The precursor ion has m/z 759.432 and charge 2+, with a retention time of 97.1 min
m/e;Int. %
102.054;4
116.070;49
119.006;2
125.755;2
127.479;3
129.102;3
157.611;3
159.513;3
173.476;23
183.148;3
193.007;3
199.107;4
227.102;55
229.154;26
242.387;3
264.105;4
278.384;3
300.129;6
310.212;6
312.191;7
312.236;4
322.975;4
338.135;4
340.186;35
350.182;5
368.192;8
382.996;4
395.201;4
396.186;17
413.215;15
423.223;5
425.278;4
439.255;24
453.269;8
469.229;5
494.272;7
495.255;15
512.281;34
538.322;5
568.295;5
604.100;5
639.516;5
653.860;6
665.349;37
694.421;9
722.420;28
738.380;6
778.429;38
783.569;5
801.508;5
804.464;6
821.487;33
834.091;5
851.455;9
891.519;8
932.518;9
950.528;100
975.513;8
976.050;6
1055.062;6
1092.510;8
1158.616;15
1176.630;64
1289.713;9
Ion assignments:
116.070  y(1) +P
229.154  y(2) +L
300.129  b(3) +QNG
413.215  b(4) +I
512.281  b(5) +V
722.420  b(7) +PI
821.487  b(8) +V
950.528  b(9) +E
1176.630  b(11) +PE
1289.713  b(12) +I
453.269  y(4)-18
778.429  y(7)-18
891.519  y(8)-18
395.201  b(4)-18
396.186  b(4)-17
494.272  b(5)-18
495.255  b(5)-17
804.464  b(8)-17
932.518  b(9)-18
1158.616  b(11)-18
694.421  a(7)
199.107  internal-EP-28
227.102  internal-EP
310.212  internal-IVP
340.186  internal-PEI
439.255  internal-PIVE
469.229  internal-EPEI
665.349  internal-PIVEPE
102.054  E immonium
Hits:
#1 QNGIVPIVEPEILP (99%)
Modified residues: none
Elemental formula: C70H116N16O21
Matched intensity: 78%
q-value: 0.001
Residues the ladder does not order: Q1-G3, P6-I7, P10-E11

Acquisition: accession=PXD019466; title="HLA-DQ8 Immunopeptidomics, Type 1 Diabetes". Sample: Homo sapiens. The sample: material: B lymphoblastoid cells (EBV-transformed), HLA-DQ8 immunopurified peptides; extract: anti-HLA-DQ immunoaffinity, acid elution. There was no protease digestion in this experiment. Data were collected on Orbitrap Fusion.